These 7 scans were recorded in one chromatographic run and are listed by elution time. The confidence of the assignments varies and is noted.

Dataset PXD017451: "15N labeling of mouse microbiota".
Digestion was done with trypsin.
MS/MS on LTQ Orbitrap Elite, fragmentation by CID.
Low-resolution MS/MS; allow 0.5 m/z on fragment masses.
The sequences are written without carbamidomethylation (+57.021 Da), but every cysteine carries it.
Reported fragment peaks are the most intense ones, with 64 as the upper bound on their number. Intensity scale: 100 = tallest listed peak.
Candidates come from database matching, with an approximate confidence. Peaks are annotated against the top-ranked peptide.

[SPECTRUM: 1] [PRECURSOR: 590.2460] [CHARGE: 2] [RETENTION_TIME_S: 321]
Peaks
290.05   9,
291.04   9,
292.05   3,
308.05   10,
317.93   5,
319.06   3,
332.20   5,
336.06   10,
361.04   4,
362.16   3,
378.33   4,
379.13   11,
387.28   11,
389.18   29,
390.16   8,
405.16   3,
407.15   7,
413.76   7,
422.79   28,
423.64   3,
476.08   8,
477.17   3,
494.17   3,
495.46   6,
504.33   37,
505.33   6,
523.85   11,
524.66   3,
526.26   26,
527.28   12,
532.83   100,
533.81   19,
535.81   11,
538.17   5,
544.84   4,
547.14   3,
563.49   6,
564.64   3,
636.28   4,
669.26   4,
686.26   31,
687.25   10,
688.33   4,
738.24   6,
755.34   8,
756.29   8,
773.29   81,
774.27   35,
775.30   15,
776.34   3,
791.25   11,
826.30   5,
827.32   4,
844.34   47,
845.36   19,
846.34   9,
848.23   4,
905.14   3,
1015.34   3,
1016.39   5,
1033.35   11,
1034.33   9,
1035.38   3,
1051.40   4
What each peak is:
332.20  y3+
389.18  y4+
526.26  y5+
686.26  y6+
773.29  y7+
844.34  y8+
422.79  y8++
504.33  y9++
532.83  y10++
336.06  b3+
407.15  b4+
494.17  b5+
791.25  b7+
848.23  b8+
1033.35  b10+
669.26  y6-NH3+
755.34  y7-H2O+
826.30  y8-H2O+
523.85  y10-H2O++
476.08  b5-H2O+
636.28  b6-H2O+
1015.34  b10-H2O+
1016.39  b10-NH3+
308.05  a3+
379.13  a4+
387.28  y7++ or b7-H2O++
527.28  y5+ iso1
687.25  y6+ iso1
774.27  y7+ iso1
845.36  y8+ iso1
1034.33  b10+ iso1
Top candidate: N[Deamidated]GYASCHGGQK
Estimated probability: 98%
Mods: deamidation on N1 | Order taken from the database: G9-Q10

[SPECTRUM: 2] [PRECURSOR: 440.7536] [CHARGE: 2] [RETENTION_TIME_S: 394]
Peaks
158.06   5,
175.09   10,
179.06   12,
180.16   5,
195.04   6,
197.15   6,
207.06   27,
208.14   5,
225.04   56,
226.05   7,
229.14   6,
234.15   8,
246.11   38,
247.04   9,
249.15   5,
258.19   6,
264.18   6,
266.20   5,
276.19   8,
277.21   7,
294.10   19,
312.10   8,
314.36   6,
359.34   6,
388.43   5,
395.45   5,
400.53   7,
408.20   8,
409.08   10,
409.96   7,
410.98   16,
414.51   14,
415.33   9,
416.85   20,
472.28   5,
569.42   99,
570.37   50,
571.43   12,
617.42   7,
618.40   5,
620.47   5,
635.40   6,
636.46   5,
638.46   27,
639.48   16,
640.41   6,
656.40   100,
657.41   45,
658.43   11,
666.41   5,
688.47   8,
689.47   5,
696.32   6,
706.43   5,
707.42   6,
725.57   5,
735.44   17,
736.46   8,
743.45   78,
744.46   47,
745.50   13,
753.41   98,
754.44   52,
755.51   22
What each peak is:
175.09  y1+
246.11  y2+
359.34  y3+
472.28  y4+
569.42  y5+
656.40  y6+
743.45  y7+
225.04  b2+
312.10  b3+
409.08  b4+
635.40  b6+
706.43  b7+
158.06  y1-NH3+
229.14  y2-NH3+
638.46  y6-H2O+
207.06  b2-H2O+
294.10  b3-H2O+
617.42  b6-H2O+
197.15  a2+
570.37  y5+ iso1
657.41  y6+ iso1
744.46  y7+ iso1
Top candidate: HSSPLIAR
Estimated probability: 99%
Mods: none | Order taken from the database: none

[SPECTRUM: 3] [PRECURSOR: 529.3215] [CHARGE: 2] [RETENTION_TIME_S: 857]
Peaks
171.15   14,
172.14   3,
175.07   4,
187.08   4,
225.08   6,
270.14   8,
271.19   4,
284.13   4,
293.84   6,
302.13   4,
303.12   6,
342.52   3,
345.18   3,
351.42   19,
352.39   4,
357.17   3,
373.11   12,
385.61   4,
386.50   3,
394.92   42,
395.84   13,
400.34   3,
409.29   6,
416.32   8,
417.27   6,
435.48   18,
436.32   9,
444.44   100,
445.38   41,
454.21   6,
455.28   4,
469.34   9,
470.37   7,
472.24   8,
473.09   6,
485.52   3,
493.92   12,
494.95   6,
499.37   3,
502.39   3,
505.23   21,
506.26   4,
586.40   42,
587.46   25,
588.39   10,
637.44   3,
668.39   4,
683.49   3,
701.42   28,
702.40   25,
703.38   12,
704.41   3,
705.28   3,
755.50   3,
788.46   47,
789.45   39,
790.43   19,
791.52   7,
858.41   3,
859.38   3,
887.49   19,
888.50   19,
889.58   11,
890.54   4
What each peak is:
175.07  y1+
303.12  y2+
416.32  y3+
586.40  y5+
293.84  y5++
701.42  y6+
351.42  y6++
788.46  y7+
394.92  y7++
887.49  y8+
444.44  y8++
493.92  y9++
171.15  b2+
270.14  b3+
357.17  b4+
472.24  b5+
755.50  b8+
435.48  y8-H2O++
454.21  b5-H2O+
Top candidate: AVVSN[Deamidated]GIIKR
Estimated probability: 99%
Mods: deamidation on N5 | Order taken from the database: G6-I7

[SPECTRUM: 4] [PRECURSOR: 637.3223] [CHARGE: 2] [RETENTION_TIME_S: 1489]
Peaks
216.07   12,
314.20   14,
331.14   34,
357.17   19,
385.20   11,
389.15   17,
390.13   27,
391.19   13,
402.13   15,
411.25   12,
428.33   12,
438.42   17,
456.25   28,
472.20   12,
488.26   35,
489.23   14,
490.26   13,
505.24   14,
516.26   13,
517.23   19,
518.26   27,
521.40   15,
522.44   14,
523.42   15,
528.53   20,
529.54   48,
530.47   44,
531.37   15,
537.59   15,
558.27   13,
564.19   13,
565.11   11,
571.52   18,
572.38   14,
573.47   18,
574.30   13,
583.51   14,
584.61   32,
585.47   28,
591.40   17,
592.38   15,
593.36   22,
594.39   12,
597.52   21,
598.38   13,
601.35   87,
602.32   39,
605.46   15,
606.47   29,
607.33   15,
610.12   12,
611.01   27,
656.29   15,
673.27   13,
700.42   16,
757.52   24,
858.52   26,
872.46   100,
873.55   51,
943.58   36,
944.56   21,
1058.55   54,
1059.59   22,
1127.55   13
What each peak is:
488.26  y4+
601.35  y5+
700.42  y6+
757.52  y7+
872.46  y8+
943.58  y9+
1058.55  y10+
216.07  b2+
331.14  b3+
402.13  b4+
517.23  b5+
673.27  b7+
1127.55  b11+
314.20  b3-NH3+
385.20  b4-NH3+
656.29  b7-NH3+
602.32  y5+ iso1
873.55  y8+ iso1
944.56  y9+ iso1
1059.59  y10+ iso1
Top candidate: TNDAN[Deamidated]GVINNLK
Estimated probability: 99%
Mods: deamidation on N5 | Order taken from the database: T1-N2, N9-L11

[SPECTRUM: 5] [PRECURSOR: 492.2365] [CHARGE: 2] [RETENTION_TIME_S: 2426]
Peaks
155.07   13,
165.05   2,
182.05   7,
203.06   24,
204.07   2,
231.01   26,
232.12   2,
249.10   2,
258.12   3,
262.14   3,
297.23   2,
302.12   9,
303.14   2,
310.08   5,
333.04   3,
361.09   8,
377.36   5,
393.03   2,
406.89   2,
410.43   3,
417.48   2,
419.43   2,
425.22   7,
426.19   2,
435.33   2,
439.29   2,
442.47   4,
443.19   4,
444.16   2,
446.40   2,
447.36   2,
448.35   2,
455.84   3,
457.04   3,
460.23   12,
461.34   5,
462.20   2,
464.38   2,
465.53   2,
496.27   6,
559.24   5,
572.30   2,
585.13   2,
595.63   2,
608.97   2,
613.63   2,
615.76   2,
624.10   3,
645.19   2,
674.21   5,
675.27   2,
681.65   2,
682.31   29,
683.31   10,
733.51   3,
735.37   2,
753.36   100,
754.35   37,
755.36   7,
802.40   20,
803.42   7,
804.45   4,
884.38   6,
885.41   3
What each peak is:
182.05  y1+
310.08  y2+
425.22  y3+
496.27  y4+
682.31  y5+
753.36  y6+
884.38  y7+
231.01  b2+
302.12  b3+
559.24  b5+
674.21  b6+
802.40  b7+
735.37  y6-H2O+
203.06  a2+
460.23  a4+
426.19  y3+ iso1
675.27  b6+ iso1
683.31  y5+ iso1
754.35  y6+ iso1
803.42  b7+ iso1
885.41  y7+ iso1
Top candidate: VMAWADKY
Estimated probability: 99%
Mods: none | Order taken from the database: none

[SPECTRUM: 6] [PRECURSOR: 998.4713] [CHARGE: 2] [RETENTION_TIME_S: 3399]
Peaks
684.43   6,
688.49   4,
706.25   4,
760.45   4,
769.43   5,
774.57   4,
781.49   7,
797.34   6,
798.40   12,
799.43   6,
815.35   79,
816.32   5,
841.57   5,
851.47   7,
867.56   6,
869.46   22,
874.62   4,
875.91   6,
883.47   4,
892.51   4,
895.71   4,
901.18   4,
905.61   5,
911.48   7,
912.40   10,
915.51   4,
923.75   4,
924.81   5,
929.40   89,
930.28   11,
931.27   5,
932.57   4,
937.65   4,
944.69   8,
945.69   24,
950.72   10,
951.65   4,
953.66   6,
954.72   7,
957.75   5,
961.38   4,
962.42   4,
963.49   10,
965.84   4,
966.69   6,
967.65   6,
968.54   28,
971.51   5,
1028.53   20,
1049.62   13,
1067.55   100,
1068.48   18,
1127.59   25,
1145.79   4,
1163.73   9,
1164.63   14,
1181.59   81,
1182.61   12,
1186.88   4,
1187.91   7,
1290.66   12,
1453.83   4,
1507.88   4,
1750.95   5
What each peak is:
815.35  y7+
929.40  y8+
1028.53  y9+
1127.59  y10+
1290.66  y11+
1453.83  y12+
706.25  b7+
869.46  b8+
968.54  b9+
1067.55  b10+
1181.59  b11+
1507.88  b14+
1750.95  b16+
797.34  y7-H2O+
798.40  y7-NH3+
911.48  y8-H2O+
912.40  y8-NH3+
688.49  b7-H2O+
851.47  b8-H2O+
1049.62  b10-H2O+
1163.73  b11-H2O+
1164.63  b11-NH3+
841.57  a8+
799.43  y7-NH3+ iso1
816.32  y7+ iso1
930.28  y8+ iso1
1068.48  b10+ iso1
1182.61  b11+ iso1
Top candidate: VPSGTTYYVVNPDNNENL
Estimated probability: 90%
Mods: none | Order taken from the database: V1-T6, P12-N14, N15-E16, N17-L18

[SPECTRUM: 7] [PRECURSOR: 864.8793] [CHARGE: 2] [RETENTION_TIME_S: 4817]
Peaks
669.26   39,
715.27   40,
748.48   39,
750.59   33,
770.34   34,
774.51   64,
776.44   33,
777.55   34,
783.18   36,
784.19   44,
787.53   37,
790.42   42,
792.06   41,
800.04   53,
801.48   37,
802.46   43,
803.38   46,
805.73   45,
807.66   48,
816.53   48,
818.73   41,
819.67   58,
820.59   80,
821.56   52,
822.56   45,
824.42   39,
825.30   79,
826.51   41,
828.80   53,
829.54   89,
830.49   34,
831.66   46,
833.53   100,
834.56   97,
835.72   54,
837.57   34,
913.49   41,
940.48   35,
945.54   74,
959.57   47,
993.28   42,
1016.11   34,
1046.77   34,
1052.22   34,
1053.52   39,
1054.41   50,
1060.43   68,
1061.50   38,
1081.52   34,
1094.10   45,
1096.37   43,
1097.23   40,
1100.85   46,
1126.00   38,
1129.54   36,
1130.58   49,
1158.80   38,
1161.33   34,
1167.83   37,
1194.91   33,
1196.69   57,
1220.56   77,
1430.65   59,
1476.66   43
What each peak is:
913.49  y7+
1060.43  y8+
1220.56  y9+
1430.65  y11+
816.53  b7+
945.54  b8+
1130.58  b10+
1476.66  b12+
1061.50  y8+ iso1
Top candidate: GIQPICFENACWAY
Estimated probability: 80%
Runners-up: another sequence or form 20%